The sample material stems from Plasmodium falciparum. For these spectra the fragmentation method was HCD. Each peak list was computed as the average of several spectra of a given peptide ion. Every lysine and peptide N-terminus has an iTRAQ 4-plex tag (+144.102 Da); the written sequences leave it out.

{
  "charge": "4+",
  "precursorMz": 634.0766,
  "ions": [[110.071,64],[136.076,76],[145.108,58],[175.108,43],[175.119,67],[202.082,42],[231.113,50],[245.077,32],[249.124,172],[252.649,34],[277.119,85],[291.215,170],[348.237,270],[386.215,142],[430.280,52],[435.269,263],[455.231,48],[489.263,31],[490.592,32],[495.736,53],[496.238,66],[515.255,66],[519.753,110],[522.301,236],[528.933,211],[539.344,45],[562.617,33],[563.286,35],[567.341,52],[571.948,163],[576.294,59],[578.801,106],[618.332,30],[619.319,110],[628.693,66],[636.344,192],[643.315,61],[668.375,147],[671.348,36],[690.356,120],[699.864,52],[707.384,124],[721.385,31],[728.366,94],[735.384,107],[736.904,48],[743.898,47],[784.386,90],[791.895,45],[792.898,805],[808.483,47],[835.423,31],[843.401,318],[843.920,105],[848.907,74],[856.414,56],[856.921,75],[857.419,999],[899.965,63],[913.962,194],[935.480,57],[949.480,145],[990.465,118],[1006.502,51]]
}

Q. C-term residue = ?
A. It is lysine (K).

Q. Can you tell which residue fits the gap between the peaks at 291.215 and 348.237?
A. The interval measures 57.022 and matches glycine (G), residue mass 57.021.

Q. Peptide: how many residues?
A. 20 amino acid residues.

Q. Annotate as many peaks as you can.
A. 291.215 y1 | 348.237 y2 | 435.269 y3 | 522.301 y4 | 636.344 y5 | 707.384 y6 | 578.801 b8²⁺ | 699.864 b10²⁺ | 735.384 b11²⁺ | 490.592 b11³⁺ | 792.898 b12²⁺ | 528.933 b12³⁺ | 857.419 b13²⁺ | 571.948 b13³⁺ | 913.962 b14²⁺ | 1006.502 b16²⁺ | 252.649 y4-H2O²⁺ | 618.332 y5-H2O | 619.319 y5-NH3 | 690.356 y6-NH3 | 784.386 b12-NH3²⁺ | 848.907 b13-NH3²⁺ | 202.082 int(NS) | 245.077 int(DE) | 145.108 cleaved tag

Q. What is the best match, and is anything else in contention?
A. RQAQQERDELADEIANSSGK (0.99)